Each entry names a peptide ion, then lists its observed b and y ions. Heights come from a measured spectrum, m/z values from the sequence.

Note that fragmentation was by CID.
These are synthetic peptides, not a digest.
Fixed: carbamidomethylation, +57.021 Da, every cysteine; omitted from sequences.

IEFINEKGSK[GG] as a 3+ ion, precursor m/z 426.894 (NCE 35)
243.134	25	b2
261.156	6	y1
388.698	52	y6^2+
390.202	2	b3
405.209	2	y3
445.241	6	y7^2+
509.764	7	b9^2+
518.775	100	y8^2+
533.304	2	y4
583.296	29	y9^2+
662.347	1	y5
776.390	9	y6

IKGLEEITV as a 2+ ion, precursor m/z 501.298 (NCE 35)
219.134	54	y2
242.186	11	b2
299.208	2	b3
332.218	10	y3
392.234	4	b7^2+
412.292	14	b4
442.758	53	b8^2+
444.755	1	y8^2+
461.261	14	y4
541.334	26	b5
590.303	12	y5
670.377	23	b6
760.409	14	y7
783.461	100	b7
884.509	65	b8
888.504	4	y8

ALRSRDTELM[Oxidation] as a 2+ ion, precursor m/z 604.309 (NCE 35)
279.137	21	y2
292.685	4	b5^2+
341.230	8	b3
350.198	100	b6^2+
390.681	5	y6^2+
400.722	6	b7^2+
408.180	3	y3
428.262	3	b4
465.244	61	b8^2+
509.228	36	y4
512.248	4	y8^2+
521.786	37	b9^2+
568.790	11	y9^2+
584.363	13	b5
624.255	3	y5
699.390	49	b6
780.356	2	y6
867.388	9	y7
929.480	3	b8
1042.564	3	b9

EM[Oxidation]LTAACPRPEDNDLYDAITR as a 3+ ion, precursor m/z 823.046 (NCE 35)
277.085	1	b2
389.251	1	y3
390.169	3	b3
460.288	4	y4
491.217	2	b4
562.254	1	b5
575.315	7	y5
598.283	2	y10^2+
633.291	4	b6
662.804	2	y11^2+
694.303	3	b12^2+
711.331	9	y12^2+
738.378	15	y6
751.324	3	b13^2+
789.381	4	y13^2+
793.322	6	b7
808.838	7	b14^2+
837.908	82	y14^2+
851.462	5	y7
917.923	83	y15^2+
946.911	1	b16^2+
953.442	100	y16^2+
966.489	3	y8
988.960	63	y17^2+
1004.425	2	b17^2+
1039.943	56	b18^2+
1046.476	2	b9
1080.532	3	y9
1096.485	35	b19^2+
1147.009	1	b20^2+
1169.544	1	y20^2+
1272.571	1	b11
1421.654	2	y12

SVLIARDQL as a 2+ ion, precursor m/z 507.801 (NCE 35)
187.108	37	b2
260.160	2	y2
300.192	57	b3
301.666	6	y5^2+
358.208	3	y6^2+
375.187	7	y3
378.224	2	b7^2+
413.276	44	b4
414.751	74	y7^2+
442.253	53	b8^2+
464.285	3	y8^2+
484.313	17	b5
531.289	22	y4
602.326	100	y5
640.414	12	b6
715.410	61	y6
755.441	6	b7
828.494	69	y7
883.500	12	b8

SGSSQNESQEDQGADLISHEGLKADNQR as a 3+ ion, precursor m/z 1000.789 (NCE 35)
366.193	2	y6^2+
417.220	20	y3
447.183	2	b5
451.246	2	y8^2+
515.767	2	y9^2+
532.247	4	y4
561.226	2	b6
584.297	9	y10^2+
603.284	14	y5
627.813	39	y11^2+
684.355	9	y12^2+
690.269	6	b7
731.379	10	y6
740.897	35	y13^2+
777.301	3	b8
798.410	15	y14^2+
833.929	8	y15^2+
844.464	3	y7
862.440	36	y16^2+
901.485	18	y8
905.360	3	b9
926.469	41	y17^2+
983.982	34	y18^2+
985.920	1	b19^2+
1030.528	8	y9
1034.402	3	b10
1048.504	35	y19^2+
1050.441	4	b20^2+
1112.533	14	y20^2+
1135.494	2	b22^2+
1149.429	20	b11
1156.049	100	y21^2+
1167.587	2	y10
1220.570	33	y22^2+
1235.060	3	b24^2+
1254.619	7	y11
1277.488	52	b12
1292.573	22	b25^2+
1334.509	1	b13
1341.621	5	y24^2+
1349.595	2	b26^2+
1367.703	2	y12
1385.137	2	y25^2+
1405.546	3	b14
1413.624	2	b27^2+
1480.787	5	y13
1520.573	6	b15
1746.741	2	b17

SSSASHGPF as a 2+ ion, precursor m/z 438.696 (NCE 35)
166.086	9	y1
175.071	29	b2
262.103	4	b3
263.139	9	y2
320.160	11	y3
333.140	18	b4
351.664	35	y7^2+
356.156	22	b8^2+
395.180	9	y8^2+
457.219	5	y4
544.251	25	y5
557.231	5	b6
614.253	7	b7
615.289	25	y6
702.321	100	y7
711.306	7	b8
789.353	4	y8